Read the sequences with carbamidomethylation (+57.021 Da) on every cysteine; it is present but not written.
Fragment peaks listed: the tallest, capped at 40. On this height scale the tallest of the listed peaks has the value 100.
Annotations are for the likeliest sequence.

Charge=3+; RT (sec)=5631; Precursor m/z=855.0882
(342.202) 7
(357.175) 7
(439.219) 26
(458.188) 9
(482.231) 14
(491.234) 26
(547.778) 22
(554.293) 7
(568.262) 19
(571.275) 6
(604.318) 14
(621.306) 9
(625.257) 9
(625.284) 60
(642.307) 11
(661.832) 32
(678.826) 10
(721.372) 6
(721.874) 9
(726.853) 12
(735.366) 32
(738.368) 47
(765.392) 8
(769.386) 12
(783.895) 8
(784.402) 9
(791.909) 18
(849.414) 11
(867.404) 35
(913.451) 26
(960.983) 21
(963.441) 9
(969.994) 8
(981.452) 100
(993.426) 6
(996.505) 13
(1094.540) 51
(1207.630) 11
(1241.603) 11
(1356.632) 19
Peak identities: internal LID at 342.202, internal LNE at 357.175, y3 at 439.219, b9-H2O(2+) at 482.231, b9(2+) at 491.234, b10(2+) at 547.778, b5 at 554.293, y4 at 568.262, b11(2+) at 604.318, y10(2+) at 621.306, internal PDNPNS at 625.257, y5 at 625.284, b12(2+) at 661.832, b13-NH3(2+) at 726.853, b13(2+) at 735.366, y6 at 738.368, b7 at 765.392, b14(2+) at 791.909, precursor-NH3(3+) at 849.414, y7 at 867.404, b16(2+) at 913.451, b17-H2O(2+) at 960.983, b17(2+) at 969.994, b10 at 1094.540, b11 at 1207.630, y10 at 1241.603, y11 at 1356.632
Assignment: KVPDNPNSELIDFLNELGEYEK
P(correct): 0.99
Modified residues: none; Chemical formula: C114H175N27O40; Cleavages seen: 13 of 21; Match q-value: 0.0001

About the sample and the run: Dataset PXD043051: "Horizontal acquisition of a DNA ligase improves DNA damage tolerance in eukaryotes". Sample origin: Adineta vaga. Sample details: material: whole animal soluble protein extract. The proteins were cleaved with trypsin. Measured on timsTOF Pro.